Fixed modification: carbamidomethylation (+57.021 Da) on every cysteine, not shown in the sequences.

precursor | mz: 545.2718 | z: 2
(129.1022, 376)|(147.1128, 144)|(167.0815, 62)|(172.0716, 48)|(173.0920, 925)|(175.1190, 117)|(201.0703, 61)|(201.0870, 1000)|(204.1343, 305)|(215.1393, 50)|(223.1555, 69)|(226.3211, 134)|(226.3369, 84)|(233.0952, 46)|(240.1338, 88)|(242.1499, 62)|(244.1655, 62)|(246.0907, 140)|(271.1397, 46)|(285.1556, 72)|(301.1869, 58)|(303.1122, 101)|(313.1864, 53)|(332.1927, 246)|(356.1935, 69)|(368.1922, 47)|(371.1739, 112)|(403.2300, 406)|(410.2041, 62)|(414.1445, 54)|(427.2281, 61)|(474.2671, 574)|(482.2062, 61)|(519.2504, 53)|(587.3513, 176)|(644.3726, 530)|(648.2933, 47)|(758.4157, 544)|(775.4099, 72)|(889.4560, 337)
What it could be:
#1 AEMNGLAAQGK (high, 99%)
Theoretical neutral mass: 1088.5284 Da
Share of listed intensity explained: 81%
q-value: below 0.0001
From protein: Fructose-bisphosphate aldolase C (Aldoc, P09117)
Taxon: Rattus norvegicus
Precursor neutral mass: 1088.529 Da
Order taken from the database: A1-E2
Peak labels: 129.1022 y1-H2O; 147.1128 y1; 172.0716 internal NG; 173.0920 a2; 201.0870 b2; 204.1343 y2; 242.1499 internal GLA; 246.0907 internal MN; 271.1397 internal AAQ; 285.1556 internal NGL; 303.1122 internal MNG; 313.1864 internal GLAA; 332.1927 y3; 356.1935 internal NGLA; 403.2300 y4; 474.2671 y5; 587.3513 y6; 644.3726 y7; 758.4157 y8; 889.4560 y9

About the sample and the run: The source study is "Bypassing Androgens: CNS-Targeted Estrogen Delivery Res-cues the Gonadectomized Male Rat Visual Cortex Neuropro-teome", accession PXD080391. The sample was taken from Rattus norvegicus. Recorded for this sample: strain: Brown Norway; material: visual cortex. Digested with trypsin. For these measurements the instrument was Orbitrap Exploris 480.